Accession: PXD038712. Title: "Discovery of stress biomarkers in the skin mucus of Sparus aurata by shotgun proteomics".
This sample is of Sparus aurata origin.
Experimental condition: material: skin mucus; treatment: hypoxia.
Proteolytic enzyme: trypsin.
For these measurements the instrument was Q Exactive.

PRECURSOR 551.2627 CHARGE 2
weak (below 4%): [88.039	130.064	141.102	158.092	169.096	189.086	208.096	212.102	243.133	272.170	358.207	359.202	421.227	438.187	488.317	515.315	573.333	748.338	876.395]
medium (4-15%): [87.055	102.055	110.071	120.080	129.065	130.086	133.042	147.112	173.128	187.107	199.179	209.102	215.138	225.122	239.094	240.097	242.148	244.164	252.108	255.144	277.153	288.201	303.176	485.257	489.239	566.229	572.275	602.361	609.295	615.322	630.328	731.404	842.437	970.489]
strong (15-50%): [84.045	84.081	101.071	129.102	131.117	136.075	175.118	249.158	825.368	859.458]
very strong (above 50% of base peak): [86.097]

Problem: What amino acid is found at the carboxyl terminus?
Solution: Arginine [R].

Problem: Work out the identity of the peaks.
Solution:
ion	m/z
E-18 immonium	84.05
L/I immonium	86.10
E immonium	102.06
Y immonium	136.08
y1-17	158.09
y1	175.12
a2	249.16
y2-17	255.14
y2	272.17
b2	277.15
y3	359.20
y5	609.30
y7	825.37

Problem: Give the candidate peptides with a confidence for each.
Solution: YLSESYSPR (confidence 99%)

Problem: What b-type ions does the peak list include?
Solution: b2.

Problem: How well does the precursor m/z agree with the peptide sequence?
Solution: Calculated m/z 551.2642 implies an error of -2.7 ppm.

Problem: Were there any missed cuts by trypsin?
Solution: Count: 0.

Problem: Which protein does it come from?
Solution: Conserved oligomeric Golgi complex subunit 7 (COG7, A0A671WGS4), residues 499 to 507.